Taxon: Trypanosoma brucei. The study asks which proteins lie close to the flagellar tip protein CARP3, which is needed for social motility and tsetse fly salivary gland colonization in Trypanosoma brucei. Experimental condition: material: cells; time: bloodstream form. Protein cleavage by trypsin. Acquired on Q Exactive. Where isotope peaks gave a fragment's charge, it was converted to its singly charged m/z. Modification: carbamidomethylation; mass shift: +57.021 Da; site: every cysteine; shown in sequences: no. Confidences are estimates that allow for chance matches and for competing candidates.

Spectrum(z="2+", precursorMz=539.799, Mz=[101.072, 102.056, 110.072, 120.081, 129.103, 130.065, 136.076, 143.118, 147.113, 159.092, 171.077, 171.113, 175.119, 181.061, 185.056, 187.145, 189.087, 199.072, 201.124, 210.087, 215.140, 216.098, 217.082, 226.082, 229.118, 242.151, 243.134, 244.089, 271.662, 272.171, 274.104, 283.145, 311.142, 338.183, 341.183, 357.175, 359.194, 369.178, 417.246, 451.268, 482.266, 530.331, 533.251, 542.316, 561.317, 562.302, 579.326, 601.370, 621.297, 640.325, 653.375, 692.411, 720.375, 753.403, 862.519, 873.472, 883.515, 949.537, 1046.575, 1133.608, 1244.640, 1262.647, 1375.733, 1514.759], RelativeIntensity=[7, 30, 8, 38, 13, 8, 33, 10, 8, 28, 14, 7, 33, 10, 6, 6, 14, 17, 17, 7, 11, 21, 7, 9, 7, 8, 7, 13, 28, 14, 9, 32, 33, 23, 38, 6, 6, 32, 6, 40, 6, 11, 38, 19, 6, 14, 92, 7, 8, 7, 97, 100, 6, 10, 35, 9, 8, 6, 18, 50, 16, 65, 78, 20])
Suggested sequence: ESGLLQLYR - 0.99
Elemental formula: C48H79N13O15; Matched intensity: 36%; Bonds covered: 7 of 8; Organism: Trypanosoma brucei
Annotated peaks: y5 692.411; y4 579.326; y3 451.268; y7 862.519; imm. Y 136.076; y1 175.119; b4-18 369.178; a1 102.056; y2 338.183; b2-18 199.072; y4-17 562.302; a2 189.087; b3 274.104; b2 217.082; imm. Q 101.072; b5-18 482.266; y4-18 561.317